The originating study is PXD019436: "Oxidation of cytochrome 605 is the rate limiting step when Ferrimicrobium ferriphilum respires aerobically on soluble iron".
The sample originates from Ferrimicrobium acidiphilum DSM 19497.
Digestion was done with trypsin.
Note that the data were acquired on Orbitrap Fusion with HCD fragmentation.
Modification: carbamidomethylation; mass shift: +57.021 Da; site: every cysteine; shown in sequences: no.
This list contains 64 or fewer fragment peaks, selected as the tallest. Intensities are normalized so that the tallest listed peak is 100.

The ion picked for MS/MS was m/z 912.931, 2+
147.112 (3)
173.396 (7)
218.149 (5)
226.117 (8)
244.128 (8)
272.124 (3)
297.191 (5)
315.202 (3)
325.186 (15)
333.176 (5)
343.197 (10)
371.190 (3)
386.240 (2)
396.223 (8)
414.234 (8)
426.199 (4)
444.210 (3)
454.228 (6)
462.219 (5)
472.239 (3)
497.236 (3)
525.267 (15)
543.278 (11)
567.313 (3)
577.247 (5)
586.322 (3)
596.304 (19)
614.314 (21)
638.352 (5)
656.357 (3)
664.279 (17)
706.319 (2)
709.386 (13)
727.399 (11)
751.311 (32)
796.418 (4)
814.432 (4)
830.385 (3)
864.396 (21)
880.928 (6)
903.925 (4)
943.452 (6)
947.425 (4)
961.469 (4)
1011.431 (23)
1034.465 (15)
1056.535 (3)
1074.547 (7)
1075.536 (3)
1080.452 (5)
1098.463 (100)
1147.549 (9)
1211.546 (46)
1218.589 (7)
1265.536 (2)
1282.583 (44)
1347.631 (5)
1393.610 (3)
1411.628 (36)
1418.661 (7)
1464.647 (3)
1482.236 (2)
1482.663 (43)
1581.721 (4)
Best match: AATVAEAISM[+15.9949]LSSDEDAK (99%)
Mods: oxidation on M10 | Molecular formula: C74H125N19O32S | Theoretical neutral mass: 1823.8459 Da | Bonds covered: 15 of 17 | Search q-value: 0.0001 | Protein match: Carbon monoxide dehydrogenase medium chain (cutM1, A0A0D8FX23) | Measured neutral mass: 1823.847 Da
Peak assignments:
m/z 1098.463: y10
m/z 1211.546: y11
m/z 1282.583: y12
m/z 1482.663: y14
m/z 1411.628: y13
m/z 751.311: y7
m/z 1011.431: y9
m/z 614.314: b7
m/z 864.396: y8
m/z 596.304: b7-H2O
m/z 664.279: y6
m/z 325.186: b4-H2O
m/z 525.267: b6-H2O
m/z 1034.465: y10-CH4SO
m/z 709.386: b8-H2O
m/z 543.278: b6
m/z 727.399: b8
m/z 343.197: b4
m/z 1147.549: y11-CH4SO
m/z 396.223: b5-H2O
m/z 244.128: b3
m/z 226.117: b3-H2O
m/z 414.234: b5
m/z 1218.589: y12-CH4SO
m/z 1074.547: b11
m/z 1418.661: y14-CH4SO
m/z 943.452: b10-H2O
m/z 880.928: precursor-CH4SO++
m/z 462.219: y4
m/z 577.247: y5
m/z 1080.452: y10-H2O
m/z 218.149: y2
m/z 333.176: y3
m/z 1347.631: y13-CH4SO
m/z 903.925: precursor-H2O++
m/z 1581.721: y15
m/z 796.418: b9-H2O
m/z 947.425: y9-CH4SO
m/z 961.469: b10
m/z 814.432: b9
m/z 1056.535: b11-H2O
m/z 315.202: a4
m/z 371.190: internal-VAEA
m/z 1393.610: y13-H2O
m/z 147.112: y1
m/z 272.124: internal-AEA
m/z 586.322: a7
m/z 1464.647: y14-H2O
m/z 444.210: y4-H2O
m/z 386.240: a5
m/z 706.319: y13++